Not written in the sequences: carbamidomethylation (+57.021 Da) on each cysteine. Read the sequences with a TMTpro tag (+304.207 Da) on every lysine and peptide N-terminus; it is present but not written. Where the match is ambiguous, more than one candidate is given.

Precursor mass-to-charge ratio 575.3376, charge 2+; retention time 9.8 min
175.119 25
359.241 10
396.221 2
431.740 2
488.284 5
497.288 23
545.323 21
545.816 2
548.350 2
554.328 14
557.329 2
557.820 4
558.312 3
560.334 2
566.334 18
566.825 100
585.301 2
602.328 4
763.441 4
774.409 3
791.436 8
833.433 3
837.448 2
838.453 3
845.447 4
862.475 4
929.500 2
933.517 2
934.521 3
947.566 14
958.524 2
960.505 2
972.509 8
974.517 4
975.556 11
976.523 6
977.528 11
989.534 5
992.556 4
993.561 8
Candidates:
1) SRNEAIR	0.50
2) SRNEALR	0.50
Mass alone cannot separate the I and L versions.
Precursor neutral mass: 1148.661 Da
Assigned peaks (top candidate):
ion	m/z
parent-17^2+	566.825
y1	175.119
parent-18^2+	566.334
a6	947.566
b6	975.556
y3	359.241
b4	791.436
y4	488.284
b5-17	845.447
b5	862.475
a4	763.441
y5	602.328
b4-17	774.409
y5-17	585.301
b6-17	958.524
b5^2+	431.740
b2	548.350
b4^2+	396.221

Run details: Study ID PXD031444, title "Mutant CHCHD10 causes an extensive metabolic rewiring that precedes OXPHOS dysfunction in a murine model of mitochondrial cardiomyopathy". The sample was sourced from Mus musculus. Experimental condition: material: heart. The enzyme used for digestion was trypsin. These are HCD spectra acquired on Orbitrap Fusion Lumos.